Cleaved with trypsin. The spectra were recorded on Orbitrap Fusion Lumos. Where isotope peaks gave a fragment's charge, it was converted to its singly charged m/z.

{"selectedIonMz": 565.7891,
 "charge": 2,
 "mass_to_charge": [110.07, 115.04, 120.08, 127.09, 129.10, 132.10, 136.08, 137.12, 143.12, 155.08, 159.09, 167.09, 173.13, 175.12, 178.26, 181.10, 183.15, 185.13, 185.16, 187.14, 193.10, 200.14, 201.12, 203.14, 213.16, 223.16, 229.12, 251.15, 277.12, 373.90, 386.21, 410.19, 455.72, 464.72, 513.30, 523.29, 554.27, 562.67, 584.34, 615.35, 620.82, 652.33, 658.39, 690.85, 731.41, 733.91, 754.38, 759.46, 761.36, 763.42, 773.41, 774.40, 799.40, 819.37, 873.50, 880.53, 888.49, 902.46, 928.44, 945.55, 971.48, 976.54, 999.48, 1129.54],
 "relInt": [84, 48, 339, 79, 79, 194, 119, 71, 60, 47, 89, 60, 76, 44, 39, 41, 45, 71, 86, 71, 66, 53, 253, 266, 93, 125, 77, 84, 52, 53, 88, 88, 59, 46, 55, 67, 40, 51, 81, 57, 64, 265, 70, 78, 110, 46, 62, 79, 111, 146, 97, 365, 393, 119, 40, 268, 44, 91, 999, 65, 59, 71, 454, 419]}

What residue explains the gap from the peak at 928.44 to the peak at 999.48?
For a gap of 71.04, the match is alanine (A), with residue mass 71.04.

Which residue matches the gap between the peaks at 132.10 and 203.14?
Difference 71.04, in line with alanine (A) (residue mass 71.04).

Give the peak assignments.
120.08 (imm. F), 132.10 (y1+), 185.13 (y2-H2O+), 203.14 (y2+), 455.72 (b7-H2O++), 464.72 (b7++), 523.29 (b4+), 652.33 (b5+), 799.40 (b6+), 928.44 (b7+), 971.48 (a8+), 999.48 (b8+)

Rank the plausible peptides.
QR[+10.0083]IDEFEAL [near certain]